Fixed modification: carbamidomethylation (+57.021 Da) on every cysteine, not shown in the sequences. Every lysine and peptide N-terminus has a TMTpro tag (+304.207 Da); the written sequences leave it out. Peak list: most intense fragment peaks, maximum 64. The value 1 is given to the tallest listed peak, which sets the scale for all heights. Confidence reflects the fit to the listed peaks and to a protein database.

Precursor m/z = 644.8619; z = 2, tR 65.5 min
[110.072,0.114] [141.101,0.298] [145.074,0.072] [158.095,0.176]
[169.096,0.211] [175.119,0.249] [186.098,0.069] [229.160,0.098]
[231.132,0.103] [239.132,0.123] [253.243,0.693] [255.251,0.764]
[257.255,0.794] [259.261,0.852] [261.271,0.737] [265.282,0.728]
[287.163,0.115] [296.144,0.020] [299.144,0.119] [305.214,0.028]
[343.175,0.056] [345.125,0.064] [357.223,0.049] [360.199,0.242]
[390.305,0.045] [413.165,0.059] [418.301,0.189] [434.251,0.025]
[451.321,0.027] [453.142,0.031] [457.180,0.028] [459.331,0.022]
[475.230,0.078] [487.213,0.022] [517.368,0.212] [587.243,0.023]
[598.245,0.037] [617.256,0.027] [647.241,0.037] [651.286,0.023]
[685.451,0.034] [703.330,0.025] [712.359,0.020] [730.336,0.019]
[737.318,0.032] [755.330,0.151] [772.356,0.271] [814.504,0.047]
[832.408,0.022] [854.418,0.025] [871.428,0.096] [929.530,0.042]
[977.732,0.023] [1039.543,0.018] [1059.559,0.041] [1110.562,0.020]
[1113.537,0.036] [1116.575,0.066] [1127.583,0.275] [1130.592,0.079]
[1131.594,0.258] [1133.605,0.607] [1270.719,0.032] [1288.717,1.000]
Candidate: LVPAEDGQR [near certain]
Mods: only the fixed ones
Molecular formula: C49[13C]7H94N14[15N]2O18
Monoisotopic mass: 1287.7108 Da
Precursor error: -1.2 ppm
Explained intensity: 27%
Order not fixed by the main ion series: P3-A4, G7-Q8
Labelled peaks:
[110.072,0.114][n/a] [141.101,0.298][n/a] [145.074,0.072][n/a] [158.095,0.176][y1-NH3+]
[169.096,0.211][n/a] [175.119,0.249][y1+] [186.098,0.069][n/a] [229.160,0.098][n/a]
[231.132,0.103][n/a] [239.132,0.123][n/a] [253.243,0.693][n/a] [255.251,0.764][n/a]
[257.255,0.794][n/a] [259.261,0.852][n/a] [261.271,0.737][n/a] [265.282,0.728][n/a]
[287.163,0.115][n/a] [296.144,0.020][n/a] [299.144,0.119][n/a] [305.214,0.028][whole tag]
[343.175,0.056][y3-NH3+] [345.125,0.064][n/a] [357.223,0.049][n/a] [360.199,0.242][y3+]
[390.305,0.045][a1+] [413.165,0.059][n/a] [418.301,0.189][b1+] [434.251,0.025][n/a]
[451.321,0.027][n/a] [453.142,0.031][n/a] [457.180,0.028][n/a] [459.331,0.022][n/a]
[475.230,0.078][y4+] [487.213,0.022][n/a] [517.368,0.212][b2+] [587.243,0.023][y5-NH3+]
[598.245,0.037][n/a] [617.256,0.027][n/a] [647.241,0.037][n/a] [651.286,0.023][n/a]
[685.451,0.034][b4+] [703.330,0.025][n/a] [712.359,0.020][n/a] [730.336,0.019][n/a]
[737.318,0.032][n/a] [755.330,0.151][y7-NH3+] [772.356,0.271][y7+] [814.504,0.047][b5+]
[832.408,0.022][n/a] [854.418,0.025][n/a] [871.428,0.096][y8+] [929.530,0.042][b6+]
[977.732,0.023][n/a] [1039.543,0.018][n/a] [1059.559,0.041][n/a] [1110.562,0.020][n/a]
[1113.537,0.036][n/a] [1116.575,0.066][n/a] [1127.583,0.275][n/a] [1130.592,0.079][n/a]
[1131.594,0.258][n/a] [1133.605,0.607][n/a] [1270.719,0.032][n/a] [1288.717,1.000][prec+]

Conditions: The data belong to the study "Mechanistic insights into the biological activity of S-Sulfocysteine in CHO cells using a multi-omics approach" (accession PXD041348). Source organism: Cricetulus griseus. Recorded for this sample: run type: fraction series; strain: CHO-K1 GS; material: cells; extract: tryptic peptides, high pH reversed-phase fraction; fraction: fraction 1. The proteins were cleaved with trypsin. Data were collected on timsTOF Pro.